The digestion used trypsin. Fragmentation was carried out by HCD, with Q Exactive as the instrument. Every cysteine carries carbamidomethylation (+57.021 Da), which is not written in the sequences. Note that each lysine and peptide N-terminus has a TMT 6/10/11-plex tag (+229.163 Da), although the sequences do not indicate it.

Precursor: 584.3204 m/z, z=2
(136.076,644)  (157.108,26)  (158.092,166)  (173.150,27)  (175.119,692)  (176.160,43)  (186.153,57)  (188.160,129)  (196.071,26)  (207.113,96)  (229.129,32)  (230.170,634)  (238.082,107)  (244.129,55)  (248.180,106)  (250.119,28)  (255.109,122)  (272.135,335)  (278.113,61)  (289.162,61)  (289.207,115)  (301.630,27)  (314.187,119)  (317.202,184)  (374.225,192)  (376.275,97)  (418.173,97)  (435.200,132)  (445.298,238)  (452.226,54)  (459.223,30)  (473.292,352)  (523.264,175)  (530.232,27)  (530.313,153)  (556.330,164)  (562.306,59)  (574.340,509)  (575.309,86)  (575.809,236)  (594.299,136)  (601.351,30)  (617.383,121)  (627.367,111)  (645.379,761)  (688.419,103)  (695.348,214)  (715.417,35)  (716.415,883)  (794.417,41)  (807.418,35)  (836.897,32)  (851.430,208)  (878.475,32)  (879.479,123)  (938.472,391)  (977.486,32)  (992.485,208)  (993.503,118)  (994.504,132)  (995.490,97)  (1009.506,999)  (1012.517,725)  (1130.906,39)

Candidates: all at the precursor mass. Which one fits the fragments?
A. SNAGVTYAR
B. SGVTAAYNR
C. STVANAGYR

Best fit: B

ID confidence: confident
Matched peaks:
136.076,imm Y
157.108,y1-H2O
158.092,y1-NH3
175.119,y1
230.170,whole tag
244.129,internal TAA
250.119,internal YN-CO
272.135,y2-NH3
278.113,internal YN
289.162,y2
289.207,a1
317.202,b1
374.225,b2
435.200,y3-NH3
445.298,a3
452.226,y3
473.292,b3
523.264,y4
556.330,b4-H2O
574.340,b4
575.809,parent-NH3++
594.299,y5
617.383,a5
627.367,b5-H2O
645.379,b5
688.419,a6
695.348,y6
716.415,b6
794.417,y7
879.479,b7